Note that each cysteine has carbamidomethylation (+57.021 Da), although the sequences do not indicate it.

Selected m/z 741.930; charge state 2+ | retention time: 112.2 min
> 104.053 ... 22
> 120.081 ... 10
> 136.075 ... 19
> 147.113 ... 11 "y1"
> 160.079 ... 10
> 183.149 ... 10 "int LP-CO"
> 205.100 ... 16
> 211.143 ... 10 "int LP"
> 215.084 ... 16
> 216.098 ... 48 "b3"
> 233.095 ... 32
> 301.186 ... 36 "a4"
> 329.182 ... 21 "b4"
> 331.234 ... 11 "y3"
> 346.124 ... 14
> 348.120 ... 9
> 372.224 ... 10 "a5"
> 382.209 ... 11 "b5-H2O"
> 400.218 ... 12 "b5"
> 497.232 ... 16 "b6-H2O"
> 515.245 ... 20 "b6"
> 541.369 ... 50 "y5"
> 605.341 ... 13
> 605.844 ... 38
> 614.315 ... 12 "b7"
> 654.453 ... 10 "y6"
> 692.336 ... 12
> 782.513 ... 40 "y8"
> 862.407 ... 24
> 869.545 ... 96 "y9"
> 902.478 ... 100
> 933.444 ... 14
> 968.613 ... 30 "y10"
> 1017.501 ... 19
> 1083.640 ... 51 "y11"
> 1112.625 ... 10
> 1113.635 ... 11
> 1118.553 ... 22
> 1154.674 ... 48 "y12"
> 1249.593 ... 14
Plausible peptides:
#1 TGGLADVSGALPIALK, almost certain
Mods: none | Molecular formula: C66H115N17O21 | Explained intensity: 56% | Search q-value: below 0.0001 | Neutral mass: 1481.845 Da
Likely co-fragmented peptide: MTMTDPLGDMLTR, 2+, precursor 741.34. Ions: 233.10 b2 | 692.34 y6 | 902.48 y8 | 1017.50 y9 | 1118.55 y10 | 1249.59 y11

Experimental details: Digestion protease: trypsin. Note that the data were acquired on Orbitrap Exploris 480 with HCD fragmentation.